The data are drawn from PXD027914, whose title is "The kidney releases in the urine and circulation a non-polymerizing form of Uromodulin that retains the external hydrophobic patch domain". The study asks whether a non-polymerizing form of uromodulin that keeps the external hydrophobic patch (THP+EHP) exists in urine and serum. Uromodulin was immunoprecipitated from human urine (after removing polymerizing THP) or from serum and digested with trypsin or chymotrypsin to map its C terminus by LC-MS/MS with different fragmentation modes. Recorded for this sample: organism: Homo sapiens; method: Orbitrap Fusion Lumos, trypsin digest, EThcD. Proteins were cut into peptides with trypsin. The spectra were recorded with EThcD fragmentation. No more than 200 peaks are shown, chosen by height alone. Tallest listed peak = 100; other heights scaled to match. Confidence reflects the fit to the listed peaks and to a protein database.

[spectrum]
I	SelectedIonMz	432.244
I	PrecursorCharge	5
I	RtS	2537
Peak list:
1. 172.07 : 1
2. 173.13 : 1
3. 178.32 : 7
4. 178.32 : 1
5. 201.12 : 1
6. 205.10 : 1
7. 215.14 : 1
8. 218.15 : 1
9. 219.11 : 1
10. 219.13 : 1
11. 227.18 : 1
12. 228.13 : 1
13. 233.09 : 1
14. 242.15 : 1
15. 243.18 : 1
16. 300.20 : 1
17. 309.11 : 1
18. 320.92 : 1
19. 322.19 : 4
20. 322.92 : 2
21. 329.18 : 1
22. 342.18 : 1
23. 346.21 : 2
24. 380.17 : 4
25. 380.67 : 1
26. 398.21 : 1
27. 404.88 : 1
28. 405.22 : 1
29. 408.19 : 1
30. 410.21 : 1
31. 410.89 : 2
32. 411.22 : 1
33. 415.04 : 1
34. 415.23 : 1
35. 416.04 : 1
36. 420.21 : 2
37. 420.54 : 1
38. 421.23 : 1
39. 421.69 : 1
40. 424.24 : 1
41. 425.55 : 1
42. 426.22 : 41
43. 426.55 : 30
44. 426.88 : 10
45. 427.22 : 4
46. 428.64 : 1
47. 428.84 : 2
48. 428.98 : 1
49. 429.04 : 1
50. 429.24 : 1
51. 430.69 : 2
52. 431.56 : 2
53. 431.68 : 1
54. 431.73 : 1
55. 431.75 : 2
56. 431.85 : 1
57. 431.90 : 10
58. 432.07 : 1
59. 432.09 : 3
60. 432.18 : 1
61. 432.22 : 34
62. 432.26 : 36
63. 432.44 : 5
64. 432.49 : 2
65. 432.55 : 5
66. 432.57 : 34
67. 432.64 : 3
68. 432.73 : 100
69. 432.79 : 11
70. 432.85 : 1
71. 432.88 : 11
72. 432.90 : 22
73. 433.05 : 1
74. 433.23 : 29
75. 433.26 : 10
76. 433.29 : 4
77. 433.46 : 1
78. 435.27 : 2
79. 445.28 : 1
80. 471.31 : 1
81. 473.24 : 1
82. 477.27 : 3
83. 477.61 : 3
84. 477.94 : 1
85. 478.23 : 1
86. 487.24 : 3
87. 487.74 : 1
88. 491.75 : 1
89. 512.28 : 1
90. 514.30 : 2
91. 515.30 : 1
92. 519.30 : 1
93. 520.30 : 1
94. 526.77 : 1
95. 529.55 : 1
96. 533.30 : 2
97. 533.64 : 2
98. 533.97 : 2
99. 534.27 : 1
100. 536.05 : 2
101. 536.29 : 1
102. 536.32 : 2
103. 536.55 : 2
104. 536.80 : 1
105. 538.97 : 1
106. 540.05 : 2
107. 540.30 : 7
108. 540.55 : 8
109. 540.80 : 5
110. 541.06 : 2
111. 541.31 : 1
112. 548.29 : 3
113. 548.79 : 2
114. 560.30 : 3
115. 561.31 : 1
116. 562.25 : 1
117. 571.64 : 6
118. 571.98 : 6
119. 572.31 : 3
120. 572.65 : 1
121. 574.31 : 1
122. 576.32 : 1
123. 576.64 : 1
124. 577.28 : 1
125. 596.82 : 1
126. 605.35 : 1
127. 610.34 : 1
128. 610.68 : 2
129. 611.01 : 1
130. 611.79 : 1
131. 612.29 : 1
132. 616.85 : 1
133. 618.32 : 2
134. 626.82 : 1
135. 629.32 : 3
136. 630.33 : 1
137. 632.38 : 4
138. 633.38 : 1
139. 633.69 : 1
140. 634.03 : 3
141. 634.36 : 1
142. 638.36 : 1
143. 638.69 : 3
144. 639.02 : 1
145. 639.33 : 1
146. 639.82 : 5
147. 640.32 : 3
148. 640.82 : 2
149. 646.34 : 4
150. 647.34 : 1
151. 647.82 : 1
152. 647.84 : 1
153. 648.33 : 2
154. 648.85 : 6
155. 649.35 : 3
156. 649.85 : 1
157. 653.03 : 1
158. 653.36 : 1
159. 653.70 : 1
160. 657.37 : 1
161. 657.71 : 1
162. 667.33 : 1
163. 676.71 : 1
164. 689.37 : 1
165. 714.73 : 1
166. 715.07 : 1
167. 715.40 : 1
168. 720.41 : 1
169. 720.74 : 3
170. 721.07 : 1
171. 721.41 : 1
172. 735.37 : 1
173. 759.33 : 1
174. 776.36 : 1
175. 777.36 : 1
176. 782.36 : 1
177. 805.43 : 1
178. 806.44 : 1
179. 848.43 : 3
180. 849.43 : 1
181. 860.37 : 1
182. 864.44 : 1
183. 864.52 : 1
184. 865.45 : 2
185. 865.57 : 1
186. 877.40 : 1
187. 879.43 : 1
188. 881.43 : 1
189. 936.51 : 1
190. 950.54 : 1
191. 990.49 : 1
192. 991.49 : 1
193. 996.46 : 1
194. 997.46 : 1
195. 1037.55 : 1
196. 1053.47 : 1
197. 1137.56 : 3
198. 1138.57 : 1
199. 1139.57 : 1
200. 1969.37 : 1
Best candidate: GNARPIRAEHLTLPADVQAK
Confidence: 0.90
Other contenders: n/a
Calculated monoisotopic mass: 2156.1814 Da; Share of listed intensity explained: 8%
Peak annotations:
172.07 → b2+
201.12 → y2-NH3+
218.15 → y2+
329.18 → y3-NH3+
346.21 → y3+
415.23 → c4-H+
428.64 → prec-H2O^5
428.84 → prec-NH3^5
429.04 → prec-NH3^5 iso1
445.28 → y4+
477.27 → b13+++
477.61 → b13+++ iso1
477.94 → b13+++ iso2
512.28 → c5-H+
520.30 → z10++
540.05 → prec++++
560.30 → y5+
561.31 → y5+ iso1
571.64 → b16+++
571.98 → b16+++ iso1
572.31 → b16+++ iso2
572.65 → b16+++ iso3
610.34 → c17+++
610.68 → c17+++ iso1
611.01 → c17+++ iso2
616.85 → c11++
633.69 → z17+++
634.03 → z17+++ iso1
634.36 → z17+++ iso2
653.03 → c18+++
653.36 → c18+++ iso1
653.70 → c18+++ iso2
657.37 → z18+++
657.71 → z18+++ iso1
676.71 → c19+++
Probable second peptide in the scan: KPGDVDM(+15.99)TIFR, 3+, precursor 432.22. Ions: y2+ 322.19, y3+ 435.27, y4+ 536.32, b6+ 612.29, b7+ 759.33